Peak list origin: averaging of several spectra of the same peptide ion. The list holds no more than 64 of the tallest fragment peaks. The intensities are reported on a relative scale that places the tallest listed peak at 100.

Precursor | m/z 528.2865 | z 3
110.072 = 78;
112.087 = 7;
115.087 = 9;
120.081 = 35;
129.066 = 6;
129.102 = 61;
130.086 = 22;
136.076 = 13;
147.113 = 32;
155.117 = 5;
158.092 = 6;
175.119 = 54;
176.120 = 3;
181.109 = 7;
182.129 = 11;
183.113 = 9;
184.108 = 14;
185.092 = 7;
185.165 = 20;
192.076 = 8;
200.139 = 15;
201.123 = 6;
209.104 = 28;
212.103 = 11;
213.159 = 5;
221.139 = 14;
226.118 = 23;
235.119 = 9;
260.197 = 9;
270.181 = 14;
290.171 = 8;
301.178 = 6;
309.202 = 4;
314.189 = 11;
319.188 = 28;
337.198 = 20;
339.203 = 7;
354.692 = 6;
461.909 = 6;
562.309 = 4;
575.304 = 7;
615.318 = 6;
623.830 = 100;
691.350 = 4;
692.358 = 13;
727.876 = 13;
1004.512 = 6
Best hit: KAHPQLAEEFTRR 99%
PTMs: none
Molecular formula: C69H111N23O20
Share of listed intensity explained: 66%
Protein match: Transketolase 2 (tktB, P33570)
Position in protein: 315-327
Order not fixed by the main ion series: L6-E8, F10-R12
Ions assigned: 110.072 is imm. H, 112.087 is imm. R-NH3, 120.081 is imm. F, 158.092 is y1-NH3, 175.119 is y1, 176.120 is y1+i, 181.109 is internal AH-CO, 182.129 is b2-H2O, 183.113 is b2-NH3, 200.139 is b2, 209.104 is internal AH, 226.118 is internal PQ, 235.119 is internal HP, 290.171 is y4(2+), 309.202 is a3, 319.188 is b3-H2O, 337.198 is b3, 339.203 is internal PQL, 354.692 is y5(2+), 461.909 is y11(3+), 562.309 is b5, 575.304 is y9(2+), 615.318 is y10-NH3(2+), 623.830 is y10(2+), 691.350 is y5-NH3, 692.358 is y11(2+), 727.876 is y12(2+), 1004.512 is b9

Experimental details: In terms of species, the sample is from Escherichia coli. Peptide fragmentation: HCD.